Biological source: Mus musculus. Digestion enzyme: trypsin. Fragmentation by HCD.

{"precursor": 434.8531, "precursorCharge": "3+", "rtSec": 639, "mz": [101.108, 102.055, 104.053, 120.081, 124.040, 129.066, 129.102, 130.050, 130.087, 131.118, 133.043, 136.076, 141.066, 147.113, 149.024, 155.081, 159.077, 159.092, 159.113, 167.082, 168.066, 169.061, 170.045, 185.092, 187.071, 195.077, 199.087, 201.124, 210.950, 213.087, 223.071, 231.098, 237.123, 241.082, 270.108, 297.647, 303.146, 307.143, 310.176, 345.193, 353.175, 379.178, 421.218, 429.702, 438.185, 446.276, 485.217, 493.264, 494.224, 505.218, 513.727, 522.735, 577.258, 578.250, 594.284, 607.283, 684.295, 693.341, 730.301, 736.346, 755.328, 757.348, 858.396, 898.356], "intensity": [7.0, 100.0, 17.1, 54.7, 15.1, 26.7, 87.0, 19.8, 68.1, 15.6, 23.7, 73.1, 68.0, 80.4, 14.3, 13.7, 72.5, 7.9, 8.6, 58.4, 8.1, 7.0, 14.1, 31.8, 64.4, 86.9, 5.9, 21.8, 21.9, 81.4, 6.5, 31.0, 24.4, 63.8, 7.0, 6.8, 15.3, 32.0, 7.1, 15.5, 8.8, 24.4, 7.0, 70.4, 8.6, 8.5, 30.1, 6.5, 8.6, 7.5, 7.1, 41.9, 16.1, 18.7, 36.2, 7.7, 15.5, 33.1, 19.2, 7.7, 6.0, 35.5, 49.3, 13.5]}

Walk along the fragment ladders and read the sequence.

Precursor record: m/z 434.8531 | charge 3+ | neutral mass 1301.537 Da.

y series, read from the C-terminus, beginning at water plus a proton (19.018):
y1 147.113: +128.095 = K
y2 307.143: +160.030 = C(+57.02)
y3 438.185: +131.042 = M
y4 594.284: +156.099 = R
y5 757.348: +163.064 = Y
y6 858.396: +101.048 = T
Last y ion to whole peptide (MH+): 444.15 = a stretch that the mass alone does not identify

These steps get as far as [gap 444.15]TYRMC[Carbamidomethyl]K, leaving the gaps open.

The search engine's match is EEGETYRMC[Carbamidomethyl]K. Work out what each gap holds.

EEGE weighs 444.149, for the gap of 444.15.
The peptide's calculated mass is 1301.538 Da.

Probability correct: 99%
Explained peaks: 101.11 [Imm-K]; 102.06 [a1]; 104.05 [Imm-M]; 129.10 [y1-H2O]; 130.09 [y1-NH3]; 133.04 [Imm-C(cam)]; 136.08 [Imm-Y]; 147.11 [y1]; 159.08 [EG-CO internal]; 169.06 [EG-H2O internal]; 187.07 [EG internal]; 231.10 [a2]; 241.08 [b2-H2O]; 297.65 [y4²⁺]; 307.14 [y2]; 379.18 [y5²⁺]; 421.22 [TYR internal]; 429.70 [y6²⁺]; 438.19 [y3]; 485.22 [y7-H2O²⁺]; 494.22 [y7²⁺]; 513.73 [y8-H2O²⁺]; 522.74 [y8²⁺]; 577.26 [y4-NH3]; 578.25 [y9-H2O²⁺]; 594.28 [y4]; 757.35 [y5]; 858.40 [y6]